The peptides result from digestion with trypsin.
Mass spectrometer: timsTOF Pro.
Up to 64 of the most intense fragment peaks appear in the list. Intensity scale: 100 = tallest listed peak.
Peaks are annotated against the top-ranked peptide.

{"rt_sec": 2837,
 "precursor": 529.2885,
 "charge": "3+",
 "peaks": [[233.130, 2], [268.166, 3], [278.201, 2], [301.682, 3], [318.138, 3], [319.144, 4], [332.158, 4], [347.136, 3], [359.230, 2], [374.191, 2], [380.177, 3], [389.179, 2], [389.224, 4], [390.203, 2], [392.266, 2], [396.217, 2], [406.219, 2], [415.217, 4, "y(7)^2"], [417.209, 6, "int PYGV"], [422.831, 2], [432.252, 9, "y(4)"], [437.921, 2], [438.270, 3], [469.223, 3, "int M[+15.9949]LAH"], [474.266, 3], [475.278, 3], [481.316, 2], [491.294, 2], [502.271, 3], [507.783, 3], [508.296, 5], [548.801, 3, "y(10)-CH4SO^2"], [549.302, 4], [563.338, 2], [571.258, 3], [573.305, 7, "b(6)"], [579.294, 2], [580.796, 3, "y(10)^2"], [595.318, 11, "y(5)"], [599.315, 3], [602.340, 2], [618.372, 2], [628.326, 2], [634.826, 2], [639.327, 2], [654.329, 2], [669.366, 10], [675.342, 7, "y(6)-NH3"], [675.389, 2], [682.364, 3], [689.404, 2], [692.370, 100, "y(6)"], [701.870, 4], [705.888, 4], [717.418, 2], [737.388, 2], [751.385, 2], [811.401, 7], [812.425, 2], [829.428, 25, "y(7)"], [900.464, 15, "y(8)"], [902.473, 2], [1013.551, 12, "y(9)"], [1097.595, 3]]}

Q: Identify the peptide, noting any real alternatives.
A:
#1 IAAGLM[+15.9949]LAHPYGVTR | secure

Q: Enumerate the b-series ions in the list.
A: b6.

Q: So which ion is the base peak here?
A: Ion: y(6). m/z: 692.370. Corresponds to the last 6 residues (PYGVTR), charge 1+.